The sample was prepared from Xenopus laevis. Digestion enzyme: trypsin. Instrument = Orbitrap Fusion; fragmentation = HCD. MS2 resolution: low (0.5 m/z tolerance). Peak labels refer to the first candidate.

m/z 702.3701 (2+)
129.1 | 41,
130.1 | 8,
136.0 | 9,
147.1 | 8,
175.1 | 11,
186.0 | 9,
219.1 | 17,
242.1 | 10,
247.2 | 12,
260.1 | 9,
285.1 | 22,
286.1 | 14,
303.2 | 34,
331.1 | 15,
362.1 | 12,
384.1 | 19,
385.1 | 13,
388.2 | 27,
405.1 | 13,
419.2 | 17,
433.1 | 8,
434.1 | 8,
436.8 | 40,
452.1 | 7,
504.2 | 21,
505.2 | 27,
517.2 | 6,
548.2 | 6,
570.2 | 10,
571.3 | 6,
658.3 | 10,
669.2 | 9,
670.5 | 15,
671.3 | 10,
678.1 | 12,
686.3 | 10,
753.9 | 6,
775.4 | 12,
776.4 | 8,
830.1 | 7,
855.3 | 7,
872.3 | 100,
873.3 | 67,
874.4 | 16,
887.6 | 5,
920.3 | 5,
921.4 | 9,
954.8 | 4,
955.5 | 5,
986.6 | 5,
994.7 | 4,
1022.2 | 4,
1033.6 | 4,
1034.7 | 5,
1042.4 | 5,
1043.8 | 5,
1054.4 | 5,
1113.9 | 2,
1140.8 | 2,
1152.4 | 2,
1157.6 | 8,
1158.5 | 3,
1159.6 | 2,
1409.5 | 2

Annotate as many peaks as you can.
y1	175.1
y2	303.2
y6	775.4
y6(2+)	388.2
y7	872.3
y7(2+)	436.8
y9	1042.4
y10	1157.6
b2	247.2
b3	362.1
b4	419.2
b9	986.6
y2-H2O	285.1
a2	219.1
a5	504.2
immonium Y	136.0
y7 M+1	873.3
y10 M+1	1158.5

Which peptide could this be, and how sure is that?
VFDGIPPPYDKR (0.99)